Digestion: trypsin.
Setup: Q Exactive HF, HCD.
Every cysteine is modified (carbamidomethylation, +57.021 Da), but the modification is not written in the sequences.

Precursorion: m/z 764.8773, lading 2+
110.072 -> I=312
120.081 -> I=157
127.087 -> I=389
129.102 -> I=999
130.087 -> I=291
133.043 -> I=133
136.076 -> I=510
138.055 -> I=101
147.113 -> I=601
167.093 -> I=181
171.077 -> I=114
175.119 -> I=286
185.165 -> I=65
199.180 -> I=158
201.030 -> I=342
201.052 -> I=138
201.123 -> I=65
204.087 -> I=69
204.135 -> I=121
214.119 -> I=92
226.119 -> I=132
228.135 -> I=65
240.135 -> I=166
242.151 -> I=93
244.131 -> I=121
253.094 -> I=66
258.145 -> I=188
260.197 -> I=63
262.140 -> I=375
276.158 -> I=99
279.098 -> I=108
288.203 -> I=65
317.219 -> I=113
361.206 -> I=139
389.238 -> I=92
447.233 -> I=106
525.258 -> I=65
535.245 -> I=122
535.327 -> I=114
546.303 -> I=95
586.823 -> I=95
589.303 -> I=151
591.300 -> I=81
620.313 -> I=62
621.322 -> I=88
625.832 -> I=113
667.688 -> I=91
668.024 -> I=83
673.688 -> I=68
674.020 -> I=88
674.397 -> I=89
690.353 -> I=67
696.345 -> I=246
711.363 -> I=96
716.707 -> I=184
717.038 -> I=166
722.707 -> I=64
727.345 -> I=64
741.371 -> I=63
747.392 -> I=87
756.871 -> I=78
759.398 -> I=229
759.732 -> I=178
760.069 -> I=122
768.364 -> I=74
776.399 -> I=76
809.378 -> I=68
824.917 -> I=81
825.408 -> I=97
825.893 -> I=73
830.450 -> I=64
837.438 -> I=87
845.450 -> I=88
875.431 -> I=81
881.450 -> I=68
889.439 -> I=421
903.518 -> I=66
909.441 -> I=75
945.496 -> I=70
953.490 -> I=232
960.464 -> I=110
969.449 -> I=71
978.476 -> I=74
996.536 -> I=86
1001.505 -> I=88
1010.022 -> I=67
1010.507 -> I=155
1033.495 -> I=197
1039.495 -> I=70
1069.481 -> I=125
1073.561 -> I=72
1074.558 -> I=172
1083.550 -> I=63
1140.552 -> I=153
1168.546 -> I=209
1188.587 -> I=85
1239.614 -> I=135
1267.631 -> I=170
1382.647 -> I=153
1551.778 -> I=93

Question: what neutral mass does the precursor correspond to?
The expression (m/z − 1.00728) × 2 evaluates to 1527.740 Da.

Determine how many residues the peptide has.
Number of residues: 12.

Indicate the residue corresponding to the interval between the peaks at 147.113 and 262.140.
The separation is 115.027, consistent with aspartate (D) at residue mass 115.027.

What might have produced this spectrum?
YDTYRPICVVDK [0.99]

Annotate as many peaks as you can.
129.102 -> y(1)-H2O, 130.087 -> y(1)-NH3, 133.043 -> imm C(cam), 136.076 -> imm Y, 147.113 -> y(1), 244.131 -> y(2)-H2O, 262.140 -> y(2), 279.098 -> b(2), 361.206 -> y(3), 535.245 -> b(8)²⁺, 620.313 -> y(5), 625.832 -> y(10)²⁺, 830.450 -> y(7), 881.450 -> a(7), 909.441 -> b(7), 1069.481 -> b(8), 1140.552 -> a(9), 1168.546 -> b(9), 1239.614 -> a(10), 1267.631 -> b(10), 1382.647 -> b(11)

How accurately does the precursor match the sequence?
Taking 764.8769 as the calculated m/z, the error equals +0.6 ppm.

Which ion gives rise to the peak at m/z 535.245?
The peak at m/z 535.245 is the ion b(8)²⁺, which here means the first 8 residues (YDTYRPIC), charge 2+.